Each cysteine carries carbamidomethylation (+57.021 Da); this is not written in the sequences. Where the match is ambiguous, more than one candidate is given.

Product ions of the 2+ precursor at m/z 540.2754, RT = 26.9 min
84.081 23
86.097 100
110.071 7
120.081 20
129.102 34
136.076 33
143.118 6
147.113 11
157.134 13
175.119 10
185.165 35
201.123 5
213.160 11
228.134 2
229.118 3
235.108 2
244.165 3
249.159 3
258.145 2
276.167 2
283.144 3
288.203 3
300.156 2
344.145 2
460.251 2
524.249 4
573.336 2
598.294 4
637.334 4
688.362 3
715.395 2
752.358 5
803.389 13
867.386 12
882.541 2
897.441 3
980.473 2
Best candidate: VLDDLTM[Oxidation]TR (confident, 99%)
Modified residues: oxidation on M7 | Monoisotopic mass: 1078.5329 Da | Precursor error: +3.1 ppm | Matched intensity: 55% | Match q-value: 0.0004 | Neutral mass: 1078.536 Da
Explained peaks: 86.097 is immonium L/I, 175.119 is y1, 185.165 is a2, 201.123 is LD-28 internal, 213.160 is b2, 229.118 is LD internal, 276.167 is y2, 344.145 is LDD internal, 460.251 is y4-64, 524.249 is y4, 573.336 is y5-64, 637.334 is y5, 688.362 is y6-64, 752.358 is y6, 803.389 is y7-64, 867.386 is y7, 980.473 is y8

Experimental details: Sample species: Capra hircus. Sample details: material: rumen fluid. The enzyme used for digestion was trypsin. The spectra were recorded on Q Exactive HF.